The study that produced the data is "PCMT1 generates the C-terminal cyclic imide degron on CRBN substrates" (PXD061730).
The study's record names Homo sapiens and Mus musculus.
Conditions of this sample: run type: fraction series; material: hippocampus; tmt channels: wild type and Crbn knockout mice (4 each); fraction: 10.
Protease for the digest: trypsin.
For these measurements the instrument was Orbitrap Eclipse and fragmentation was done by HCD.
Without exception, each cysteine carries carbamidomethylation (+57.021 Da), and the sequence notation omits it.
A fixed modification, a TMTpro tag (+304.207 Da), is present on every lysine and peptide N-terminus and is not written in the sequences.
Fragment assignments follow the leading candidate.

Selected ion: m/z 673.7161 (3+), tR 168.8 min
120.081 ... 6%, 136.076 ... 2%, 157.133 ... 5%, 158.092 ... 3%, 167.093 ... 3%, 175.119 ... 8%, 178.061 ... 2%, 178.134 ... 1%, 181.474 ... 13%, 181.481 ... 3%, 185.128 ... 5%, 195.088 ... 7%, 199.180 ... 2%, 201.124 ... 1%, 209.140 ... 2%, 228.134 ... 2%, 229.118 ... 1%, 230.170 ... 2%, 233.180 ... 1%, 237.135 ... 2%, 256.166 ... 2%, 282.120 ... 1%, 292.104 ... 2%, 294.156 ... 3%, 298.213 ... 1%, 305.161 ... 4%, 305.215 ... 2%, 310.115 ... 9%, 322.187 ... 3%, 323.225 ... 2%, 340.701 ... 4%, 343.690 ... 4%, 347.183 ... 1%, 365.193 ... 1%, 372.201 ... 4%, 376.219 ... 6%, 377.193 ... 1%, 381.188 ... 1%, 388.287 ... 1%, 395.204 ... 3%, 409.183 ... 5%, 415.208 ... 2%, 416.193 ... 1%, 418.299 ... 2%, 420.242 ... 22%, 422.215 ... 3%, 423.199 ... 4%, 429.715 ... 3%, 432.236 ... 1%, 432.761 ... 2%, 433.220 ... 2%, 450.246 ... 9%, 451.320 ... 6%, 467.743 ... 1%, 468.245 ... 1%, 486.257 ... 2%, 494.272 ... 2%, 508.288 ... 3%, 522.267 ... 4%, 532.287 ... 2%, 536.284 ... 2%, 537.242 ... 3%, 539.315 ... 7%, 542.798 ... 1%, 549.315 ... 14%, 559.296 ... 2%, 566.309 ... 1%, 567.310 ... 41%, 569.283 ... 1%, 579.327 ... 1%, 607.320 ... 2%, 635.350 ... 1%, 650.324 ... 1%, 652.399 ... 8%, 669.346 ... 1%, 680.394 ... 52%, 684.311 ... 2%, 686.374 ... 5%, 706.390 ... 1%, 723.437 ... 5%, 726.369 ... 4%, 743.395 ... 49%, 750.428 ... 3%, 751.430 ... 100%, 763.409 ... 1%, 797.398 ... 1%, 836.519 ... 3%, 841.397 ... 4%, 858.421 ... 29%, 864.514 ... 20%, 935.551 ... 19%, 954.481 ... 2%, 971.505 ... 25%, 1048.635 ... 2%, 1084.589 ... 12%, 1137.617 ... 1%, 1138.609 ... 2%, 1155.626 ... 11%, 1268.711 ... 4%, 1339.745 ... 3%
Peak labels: 175.119 is y1; 322.187 is y2; 450.246 is y3; 549.315 is y4; 686.374 is y5; 343.690 is y5(2+); 743.395 is y6; 372.201 is y6(2+); 858.421 is y7; 429.715 is y7(2+); 971.505 is y8; 486.257 is y8(2+); 1084.589 is y9; 542.798 is y9(2+); 1155.626 is y10; 1268.711 is y11; 1339.745 is y12; 420.242 is b1; 567.310 is b2; 680.394 is b3; 751.430 is b4; 864.514 is b5; 935.551 is b6; 1048.635 is b7; 158.092 is y1-NH3; 305.161 is y2-NH3; 432.236 is y3-H2O; 433.220 is y3-NH3; 532.287 is y4-NH3; 669.346 is y5-NH3; 726.369 is y6-NH3; 841.397 is y7-NH3; 954.481 is y8-NH3; 1137.617 is y10-H2O; 1138.609 is y10-NH3; 539.315 is a2; 652.399 is a3; 723.437 is a4; 836.519 is a5; 157.133 is int(LA-CO); 167.093 is int(GH-CO); 185.128 is int(LA); 195.088 is int(GH); 201.124 is int(LD-CO); 209.140 is int(HV-CO); 228.134 is int(VQ); 229.118 is int(LD); 237.135 is int(HV); 256.166 is int(ALA); 294.156 is int(GHV); 298.213 is int(LAL); 310.115 is int(DGH); 365.193 is int(HVQ); 409.183 is int(DGHV); 422.215 is int(GHVQ); 423.199 is int(LDGH); 120.081 is immonium F; 305.215 is tag ion
Candidate: DFLALALLDGHVQFR (0.99)
Modifications: only the fixed ones; Elemental formula: C88[13C]7H148N22[15N]2O24; Precursor error: -0.5 ppm; Intensity explained: 85%; Bond coverage: 14 of 14; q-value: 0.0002; From protein: Agrin (Agrn, A2ASQ1); Organism: Mus musculus; Residues the ladder does not order: none